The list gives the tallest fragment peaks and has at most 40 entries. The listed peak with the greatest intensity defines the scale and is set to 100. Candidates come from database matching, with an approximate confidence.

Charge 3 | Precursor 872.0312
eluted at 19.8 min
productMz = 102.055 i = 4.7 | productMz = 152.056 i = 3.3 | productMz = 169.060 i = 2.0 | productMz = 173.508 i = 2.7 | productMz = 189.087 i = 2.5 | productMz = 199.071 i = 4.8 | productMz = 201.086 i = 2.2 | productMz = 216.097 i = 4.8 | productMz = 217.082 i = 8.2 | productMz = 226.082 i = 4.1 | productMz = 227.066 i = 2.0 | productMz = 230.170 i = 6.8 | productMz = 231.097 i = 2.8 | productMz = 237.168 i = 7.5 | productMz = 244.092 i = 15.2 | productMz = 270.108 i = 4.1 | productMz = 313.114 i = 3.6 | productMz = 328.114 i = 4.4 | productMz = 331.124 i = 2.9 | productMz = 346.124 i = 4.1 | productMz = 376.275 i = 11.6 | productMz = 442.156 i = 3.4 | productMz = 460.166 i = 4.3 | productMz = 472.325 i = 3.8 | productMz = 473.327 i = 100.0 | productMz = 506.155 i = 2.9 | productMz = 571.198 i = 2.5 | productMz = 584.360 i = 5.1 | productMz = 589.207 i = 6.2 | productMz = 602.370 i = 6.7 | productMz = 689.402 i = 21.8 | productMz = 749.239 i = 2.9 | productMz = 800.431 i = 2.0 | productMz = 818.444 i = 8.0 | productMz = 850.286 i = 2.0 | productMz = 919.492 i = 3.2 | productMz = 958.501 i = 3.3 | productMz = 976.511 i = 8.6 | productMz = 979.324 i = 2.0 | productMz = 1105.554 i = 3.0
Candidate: NESEEC[+57.0215]TEDTDQAEGTESEPK[+229.1629] (very strong)
Molecular formula: C99[13C]4H161N26[15N]O50S; Share of listed intensity explained: 95%; Bonds covered: 15 of 20; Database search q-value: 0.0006; Protein: Zinc finger and BTB domain-containing protein 20 (ZBTB20, Q9HC78); Protein positions: 351-371; Species: Homo sapiens; Precursor neutral mass: 2613.072 Da
Explained peaks: 376.275 = y(1); 473.327 = y(2); 237.168 = y(2) 2+; 602.370 = y(3); 689.402 = y(4); 818.444 = y(5); 919.492 = y(6); 976.511 = y(7); 1105.554 = y(8); 244.092 = b(2); 331.124 = b(3); 460.166 = b(4); 589.207 = b(5); 749.239 = b(6); 850.286 = b(7); 979.324 = b(8); 584.360 = y(3)-H2O; 800.431 = y(5)-H2O; 958.501 = y(7)-H2O; 226.082 = b(2)-H2O; 227.066 = b(2)-NH3; 313.114 = b(3)-H2O; 442.156 = b(4)-H2O; 571.198 = b(5)-H2O; 216.097 = a(2); 189.087 = ES-CO internal; 199.071 = ES-H2O internal; 201.086 = AE internal; 217.082 = ES internal; 231.097 = TE internal; 328.114 = ESE-H2O internal; 346.124 = ESE internal; 506.155 = SEEC[+57.0215] internal; 102.055 = immonium E; 230.170 = cleaved tag

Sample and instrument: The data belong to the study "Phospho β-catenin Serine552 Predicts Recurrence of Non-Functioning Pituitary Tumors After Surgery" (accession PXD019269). Organism(s): Homo sapiens. Sample details: material: pituitary tumour tissue; clinical group: non-functioning pituitary tumour; extract: TiO2 phosphopeptide enrichment; tmt channels: non-invasive/non-recurrent (126), invasive (127, 129), recurrent (130); fraction: bRPLC fraction 4. Digestion was done with trypsin. Setup: LTQ Orbitrap, HCD.